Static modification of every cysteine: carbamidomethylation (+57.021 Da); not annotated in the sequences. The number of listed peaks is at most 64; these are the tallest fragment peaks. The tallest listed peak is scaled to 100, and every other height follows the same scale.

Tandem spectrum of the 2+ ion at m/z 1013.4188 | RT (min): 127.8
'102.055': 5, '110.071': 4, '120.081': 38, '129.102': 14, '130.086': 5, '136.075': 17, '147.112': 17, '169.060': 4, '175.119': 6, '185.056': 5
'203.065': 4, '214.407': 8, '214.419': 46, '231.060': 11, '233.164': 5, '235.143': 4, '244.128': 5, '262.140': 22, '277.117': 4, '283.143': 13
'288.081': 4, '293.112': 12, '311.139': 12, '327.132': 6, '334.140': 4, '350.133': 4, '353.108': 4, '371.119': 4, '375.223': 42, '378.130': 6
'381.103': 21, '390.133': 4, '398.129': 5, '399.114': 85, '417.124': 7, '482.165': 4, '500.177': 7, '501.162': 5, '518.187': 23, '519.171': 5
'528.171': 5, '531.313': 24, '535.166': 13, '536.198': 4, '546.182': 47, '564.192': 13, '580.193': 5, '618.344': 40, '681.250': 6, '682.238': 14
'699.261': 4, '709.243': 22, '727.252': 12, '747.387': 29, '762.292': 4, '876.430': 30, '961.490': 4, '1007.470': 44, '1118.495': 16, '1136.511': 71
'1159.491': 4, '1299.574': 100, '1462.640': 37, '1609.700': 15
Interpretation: EGN[Deamidated]DFYYEMEESGVLDK
ID confidence: 98%
Could also be: none in contention
Modifications: deamidation on N3; Calculated monoisotopic mass: 2024.8197 Da; Matched intensity: 80%; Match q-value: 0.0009; Precursor neutral mass: 2024.823 Da; Residues whose order the peaks leave open: E1-D4, G13-V14
Matched peaks:
a1: 102.055
imm. F: 120.081
y1-H2O: 129.102
y1-NH3: 130.086
imm. Y: 136.075
y1: 147.112
b2-H2O: 169.060
int. N[Deamidated]D-CO: 203.065
int. N[Deamidated]D: 231.060
y2-H2O: 244.128
y2: 262.140
int. FY-CO: 283.143
int. GN[Deamidated]D: 288.081
int. YE: 293.112
int. FY: 311.139
int. YY: 327.132
y3: 375.223
int. N[Deamidated]DF: 378.130
int. EME: 390.133
b4-H2O: 399.114
b4: 417.124
int. EMEE: 519.171
y5: 531.313
a5: 536.198
b5-H2O: 546.182
b5: 564.192
y6: 618.344
a6: 699.261
b6-H2O: 709.243
b6: 727.252
y7: 747.387
y8: 876.430
y9: 1007.470
y10-H2O: 1118.495
y10: 1136.511
y11: 1299.574
y12: 1462.640
y13: 1609.700

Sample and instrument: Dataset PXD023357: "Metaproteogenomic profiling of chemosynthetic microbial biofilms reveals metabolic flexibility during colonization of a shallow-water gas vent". Sample conditions: organism: microbial mat metagenome (Epsilon- and Gammaproteobacteria); material: filamentous microbial biofilm; setting: shallow-water marine gas vent, about 3 m depth; extract: total protein, Laemmli buffer and urea, in-gel trypsin digest; method: label-free nanoLC-MS/MS, C18, Q Exactive HF, data-dependent acquisition. Protein cleavage by trypsin.